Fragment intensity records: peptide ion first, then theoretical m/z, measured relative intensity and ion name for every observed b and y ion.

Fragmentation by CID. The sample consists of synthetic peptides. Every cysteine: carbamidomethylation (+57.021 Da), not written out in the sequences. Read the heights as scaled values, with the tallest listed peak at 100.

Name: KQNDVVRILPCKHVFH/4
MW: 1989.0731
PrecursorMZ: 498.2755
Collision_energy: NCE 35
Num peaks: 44
156.077 29 y1
257.161 3 b2
270.140 82 y4(2+)
303.145 25 y2
334.187 4 y5(2+)
356.217 3 b9(3+)
371.204 1 b3
384.211 8 y9(3+)
388.568 3 b10(3+)
402.214 20 y3
414.203 3 y6(2+)
420.738 4 b7(2+)
436.245 1 y10(3+)
462.729 18 y7(2+)
469.268 29 y11(3+)
477.280 8 b8(2+)
484.610 5 b12(3+)
486.231 38 b4
502.290 10 y12(3+)
519.271 6 y8(2+)
530.296 5 b13(3+)
533.822 18 b9(2+)
539.273 49 y4
540.633 18 y13(3+)
563.319 22 b14(3+)
575.813 5 y9(2+)
578.647 47 y14(3+)
582.348 13 b10(2+)
585.299 4 b5
612.342 65 b15(3+)
621.333 100 y15(3+)
653.864 11 y10(2+)
662.364 42 b11(2+)
667.367 9 y5
684.367 5 b6
703.398 6 y11(2+)
726.411 42 b12(2+)
752.932 6 y12(2+)
810.446 11 y13(2+)
827.398 3 y6
840.469 4 b7
867.467 4 y14(2+)
924.451 11 y7
1066.637 5 b9

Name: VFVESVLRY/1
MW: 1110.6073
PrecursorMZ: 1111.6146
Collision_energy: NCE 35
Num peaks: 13
338.182 1 y2
346.213 4 b3
451.266 5 y3
475.255 5 b4
550.335 6 y4
562.287 7 b5
637.367 100 y5
661.356 9 b6
766.409 4 y6
774.440 4 b7
865.478 6 y7
930.541 74 b8
1012.546 4 y8

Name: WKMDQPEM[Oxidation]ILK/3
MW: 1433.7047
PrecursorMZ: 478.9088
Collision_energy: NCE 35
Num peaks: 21
147.113 4 y1
158.094 2 b2(2+)
260.197 3 y2
281.128 5 b4(2+)
315.182 3 b2
345.157 34 b5(2+)
373.709 100 y6(2+)
393.684 4 b6(2+)
437.739 4 y7(2+)
446.222 5 b3
458.205 9 b7(2+)
520.316 9 y4
531.723 3 b8(2+)
560.772 5 y9(2+)
561.249 11 b4
588.265 3 b9(2+)
624.820 15 y10(2+)
644.807 11 b10(2+)
649.359 6 y5
689.308 23 b5
746.412 62 y6

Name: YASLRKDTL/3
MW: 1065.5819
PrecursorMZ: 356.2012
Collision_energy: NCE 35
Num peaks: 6
235.108 9 b2
373.232 1 y6(2+)
416.748 64 y7(2+)
417.727 22 b7(2+)
452.267 100 y8(2+)
468.251 3 b8(2+)

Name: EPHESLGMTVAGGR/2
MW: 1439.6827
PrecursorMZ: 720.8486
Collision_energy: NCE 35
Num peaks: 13
289.162 1 y3
346.181 2 y7(2+)
360.199 3 y4
459.267 1 y5
560.315 4 y6
607.801 100 y12(2+)
656.327 18 y13(2+)
691.356 2 y7
693.320 2 b6
748.377 10 y8
861.461 4 y9
948.493 11 y10
1077.536 5 y11

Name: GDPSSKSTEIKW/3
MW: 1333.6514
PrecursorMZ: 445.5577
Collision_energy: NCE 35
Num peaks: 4
173.056 15 b2
382.203 20 y6(2+)
533.282 5 y9(2+)
581.809 100 y10(2+)

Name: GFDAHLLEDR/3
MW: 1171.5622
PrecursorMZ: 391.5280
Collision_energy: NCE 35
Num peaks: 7
205.097 9 b2
320.124 2 b3
377.698 2 b7(2+)
419.188 2 y3
427.230 5 y7(2+)
484.743 100 y8(2+)
532.273 1 y4

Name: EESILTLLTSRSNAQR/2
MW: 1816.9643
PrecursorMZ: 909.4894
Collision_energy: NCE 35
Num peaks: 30
303.178 1 y2
346.124 2 b3
374.215 3 y3
459.209 2 b4
488.258 4 y4
516.781 2 y9(2+)
572.293 1 b5
573.323 5 y10(2+)
575.290 17 y5
623.847 5 y11(2+)
673.340 2 b6
680.389 7 y12(2+)
722.886 1 b13(2+)
731.391 2 y6
736.931 5 y13(2+)
758.404 11 b14(2+)
780.447 100 y14(2+)
786.424 2 b7
818.423 4 y7
844.968 72 y15(2+)
919.470 3 y8
1032.554 4 y9
1145.639 3 y10
1243.689 10 b11
1246.686 3 y11
1330.721 3 b12
1359.770 1 y12
1444.764 5 b13
1515.801 6 b14
1643.860 24 b15

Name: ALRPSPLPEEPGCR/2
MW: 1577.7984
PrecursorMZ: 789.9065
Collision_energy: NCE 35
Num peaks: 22
341.230 14 b3
422.685 2 y7(2+)
489.224 86 y4
525.314 2 b5
527.753 2 y9(2+)
571.269 2 y10(2+)
618.266 21 y5
619.795 8 y11(2+)
697.846 6 y12(2+)
702.851 4 b13(2+)
735.451 28 b7
747.309 2 y6
754.388 6 y13(2+)
844.362 19 y7
957.446 2 y8
961.547 35 b9
1054.499 11 y9
1090.589 100 b10
1141.531 2 y10
1238.583 44 y11
1244.663 1 b12
1404.694 4 b13

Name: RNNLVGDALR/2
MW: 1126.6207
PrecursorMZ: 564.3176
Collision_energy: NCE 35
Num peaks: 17
175.119 11 y1
271.151 2 b2
288.203 2 y2
359.240 83 y3
385.194 3 b3
474.267 1 y4
498.278 5 b4
531.289 5 y5
597.347 8 b5
630.357 3 y6
654.368 3 b6
743.441 4 y7
769.395 100 b7
840.432 12 b8
857.484 4 y8
953.516 17 b9
971.527 10 y9

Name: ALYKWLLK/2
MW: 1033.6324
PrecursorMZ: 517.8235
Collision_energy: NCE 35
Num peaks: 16
147.113 3 y1
185.128 10 b2
260.197 11 y2
344.231 1 y5(2+)
348.192 4 b3
373.281 6 y3
388.229 1 b6(2+)
425.763 100 y6(2+)
476.287 3 b4
482.305 39 y7(2+)
559.360 38 y4
662.366 5 b5
687.455 34 y5
775.450 19 b6
850.519 74 y6
888.534 34 b7

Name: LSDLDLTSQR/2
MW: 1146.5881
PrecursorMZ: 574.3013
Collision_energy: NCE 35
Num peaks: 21
175.119 6 y1
201.123 12 b2
303.178 9 y2
316.150 29 b3
360.188 2 y6(2+)
390.210 50 y3
416.730 2 y7(2+)
429.234 18 b4
474.243 10 y8(2+)
491.257 76 y4
517.759 11 y9(2+)
544.261 40 b5
604.341 51 y5
657.345 27 b6
719.368 100 y6
758.393 16 b7
832.452 26 y7
845.425 4 b8
947.479 62 y8
973.484 8 b9
1034.511 24 y9

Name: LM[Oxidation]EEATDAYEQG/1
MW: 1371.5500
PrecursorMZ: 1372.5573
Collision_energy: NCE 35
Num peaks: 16
496.204 3 y4
519.212 3 b4
567.241 2 y5
590.249 3 b5
682.268 8 y6
691.297 6 b6
783.316 9 y7
806.324 13 b7
854.353 7 y8
877.361 53 b8
983.395 7 y9
1040.424 62 b9
1112.438 10 y10
1169.467 52 b10
1259.473 1 y11
1297.525 100 b11

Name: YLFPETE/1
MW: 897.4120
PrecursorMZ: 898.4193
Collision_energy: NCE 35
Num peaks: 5
424.223 2 b3
475.203 100 y4
622.272 45 y5
650.318 7 b5
751.366 19 b6